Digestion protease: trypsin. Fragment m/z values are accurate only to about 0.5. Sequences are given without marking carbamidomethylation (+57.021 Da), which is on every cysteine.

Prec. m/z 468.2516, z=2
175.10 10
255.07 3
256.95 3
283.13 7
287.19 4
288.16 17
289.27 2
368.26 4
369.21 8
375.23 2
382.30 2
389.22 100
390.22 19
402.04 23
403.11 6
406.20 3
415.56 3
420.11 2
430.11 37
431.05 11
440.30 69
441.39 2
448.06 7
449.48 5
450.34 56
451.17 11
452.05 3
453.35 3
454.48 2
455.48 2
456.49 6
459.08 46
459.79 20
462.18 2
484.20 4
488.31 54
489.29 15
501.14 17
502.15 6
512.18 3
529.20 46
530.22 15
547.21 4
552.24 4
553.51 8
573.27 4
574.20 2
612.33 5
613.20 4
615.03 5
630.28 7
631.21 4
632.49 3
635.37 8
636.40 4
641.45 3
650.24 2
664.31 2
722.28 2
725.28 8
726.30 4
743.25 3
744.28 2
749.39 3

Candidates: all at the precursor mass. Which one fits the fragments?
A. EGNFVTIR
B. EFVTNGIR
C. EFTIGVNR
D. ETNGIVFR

EGNFVTIR, option A. Matched fragment ions of the b and y series: 9 for A, 3 for B, 2 for C and 2 for D.

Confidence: 99%
Interpreted peaks:
mz,ion
175.10,y_1
288.16,y_2
389.22,y_3
488.31,y_4
635.37,y_5
749.39,y_6
547.21,b_5
283.13,b_3-H2O
430.11,b_4-H2O
529.20,b_5-H2O
630.28,b_6-H2O
743.25,b_7-H2O
459.08,prec-H2O++
390.22,y_3 13C
431.05,b_4-H2O 13C
489.29,y_4 13C
636.40,y_5 13C